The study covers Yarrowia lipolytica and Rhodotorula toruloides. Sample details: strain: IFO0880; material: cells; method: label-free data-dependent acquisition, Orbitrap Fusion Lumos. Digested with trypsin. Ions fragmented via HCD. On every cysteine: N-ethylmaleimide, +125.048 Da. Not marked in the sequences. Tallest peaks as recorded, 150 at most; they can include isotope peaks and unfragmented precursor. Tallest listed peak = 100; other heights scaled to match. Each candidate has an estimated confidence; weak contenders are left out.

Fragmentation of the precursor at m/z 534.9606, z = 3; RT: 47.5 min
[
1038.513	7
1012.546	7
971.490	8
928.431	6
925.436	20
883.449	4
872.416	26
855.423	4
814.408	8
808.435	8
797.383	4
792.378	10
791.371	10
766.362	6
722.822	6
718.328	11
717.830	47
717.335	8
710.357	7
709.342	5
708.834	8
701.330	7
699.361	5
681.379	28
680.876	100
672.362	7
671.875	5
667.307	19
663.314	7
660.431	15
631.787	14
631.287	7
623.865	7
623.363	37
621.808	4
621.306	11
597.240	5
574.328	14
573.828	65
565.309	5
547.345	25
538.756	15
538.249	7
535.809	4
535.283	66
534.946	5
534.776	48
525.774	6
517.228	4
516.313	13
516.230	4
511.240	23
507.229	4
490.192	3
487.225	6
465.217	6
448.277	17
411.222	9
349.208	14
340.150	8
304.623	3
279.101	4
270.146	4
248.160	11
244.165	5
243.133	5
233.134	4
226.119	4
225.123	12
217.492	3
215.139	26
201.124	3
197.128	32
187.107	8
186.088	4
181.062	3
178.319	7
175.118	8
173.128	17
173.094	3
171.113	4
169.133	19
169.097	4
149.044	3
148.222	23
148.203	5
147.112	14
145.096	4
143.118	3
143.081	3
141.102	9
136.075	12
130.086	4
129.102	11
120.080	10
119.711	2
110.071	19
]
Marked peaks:
147.112,y1
248.160,y2
349.208,y3
448.277,y4
547.345,y5
660.431,y6
516.313,y9 2+
573.828,y10 2+
623.363,y11 2+
680.876,y12 2+
243.133,b2
129.102,y1-H2O
130.086,y1-NH3
565.309,y10-NH3 2+
671.875,y12-H2O 2+
672.362,y12-NH3 2+
225.123,b2-H2O
340.150,b3-H2O
797.383,b7-H2O
925.436,b8-H2O
1038.513,b9-H2O
215.139,a2
173.128,VT-CO internal
201.124,VT internal
487.225,DRSQ internal
574.328,y10 2+ 13C
623.865,y11 2+ 13C
681.379,y12 2+ 13C
Candidate: ELDVDRSQIVVTTK (prob. 0.99)
Elemental formula: C68H119N19O25
Backbone bonds with an ion: 10 of 13